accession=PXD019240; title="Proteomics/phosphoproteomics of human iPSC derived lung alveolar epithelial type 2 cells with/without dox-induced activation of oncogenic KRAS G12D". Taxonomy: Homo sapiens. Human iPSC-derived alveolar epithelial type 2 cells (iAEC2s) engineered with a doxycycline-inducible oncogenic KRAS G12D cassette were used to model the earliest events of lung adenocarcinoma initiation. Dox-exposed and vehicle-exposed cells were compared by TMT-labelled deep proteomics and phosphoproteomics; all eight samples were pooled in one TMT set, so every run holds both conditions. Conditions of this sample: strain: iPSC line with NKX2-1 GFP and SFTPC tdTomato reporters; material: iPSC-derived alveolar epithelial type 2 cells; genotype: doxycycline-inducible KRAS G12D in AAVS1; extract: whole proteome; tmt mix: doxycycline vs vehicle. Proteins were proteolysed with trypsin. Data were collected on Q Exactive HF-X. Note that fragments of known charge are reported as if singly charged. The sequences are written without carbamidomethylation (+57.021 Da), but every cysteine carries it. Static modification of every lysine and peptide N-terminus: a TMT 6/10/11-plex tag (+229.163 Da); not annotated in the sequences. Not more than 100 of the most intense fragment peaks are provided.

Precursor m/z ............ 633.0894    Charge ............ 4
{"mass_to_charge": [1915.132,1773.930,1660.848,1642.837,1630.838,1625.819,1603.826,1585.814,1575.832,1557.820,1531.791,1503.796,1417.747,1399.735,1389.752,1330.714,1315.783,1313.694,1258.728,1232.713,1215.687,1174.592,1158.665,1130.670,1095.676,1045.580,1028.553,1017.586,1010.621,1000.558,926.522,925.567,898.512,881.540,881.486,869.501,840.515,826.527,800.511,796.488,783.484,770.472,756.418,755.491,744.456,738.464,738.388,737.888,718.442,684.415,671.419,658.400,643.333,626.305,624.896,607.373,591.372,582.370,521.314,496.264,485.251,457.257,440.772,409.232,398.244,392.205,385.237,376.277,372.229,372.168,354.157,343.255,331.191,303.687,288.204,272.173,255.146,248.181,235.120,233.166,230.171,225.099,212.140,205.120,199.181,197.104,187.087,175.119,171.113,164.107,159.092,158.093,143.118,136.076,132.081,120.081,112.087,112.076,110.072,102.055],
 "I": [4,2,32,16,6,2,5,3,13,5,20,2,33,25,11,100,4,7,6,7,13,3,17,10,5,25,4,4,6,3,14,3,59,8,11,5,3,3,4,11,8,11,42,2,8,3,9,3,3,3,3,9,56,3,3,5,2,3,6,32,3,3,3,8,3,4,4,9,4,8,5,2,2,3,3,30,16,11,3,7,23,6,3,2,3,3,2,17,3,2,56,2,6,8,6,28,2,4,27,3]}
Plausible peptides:
1. IRFHDFLGDSWGILFSHPR (prob. 99%)
Modified residues: only the fixed ones
Molecular formula: C117[13C]4H174N31[15N]O28
Calculated mass: 2528.3280 Da
Precursor mass error: +0.2 ppm
Matched intensity: 76%
Taxon: Homo sapiens
Observed mass: 2528.328 Da
Residues the ladder does not order: R2-H4
Assignments:
ion	m/z
b9	1330.714
b5	898.512
Imm-W	159.092
y5	643.333
y6	756.418
b10	1417.747
y4	496.264
b12	1660.848
y2	272.173
Imm-F	120.081
Imm-H	110.072
b6	1045.580
b10-H2O	1399.735
whole tag	230.171
y1	175.119
b7	1158.665
b12-H2O	1642.837
y2-NH3	255.146
y8	926.522
b8	1215.687
a11	1575.832
a10	1389.752
b5-NH3	881.486
a7	1130.670
b4	783.484
int. FSH	372.168
y3	409.232
b9-NH3	1313.694
int. LG-CO	143.118
int. SH	225.099
int. FSH-H2O	354.157
b11	1603.826
y7	869.501
b6-NH3	1028.553
a6	1017.586
y3-NH3	392.205
int. SH-CO	197.104
y5-NH3	626.305
b11-H2O	1585.814
int. LFSH	485.251
int. HP	235.120
int. LG	171.113
a4	755.491
b1	343.255
b13	1773.930
y3++	205.120
y1-NH3	158.093
Imm-R-NH3	112.087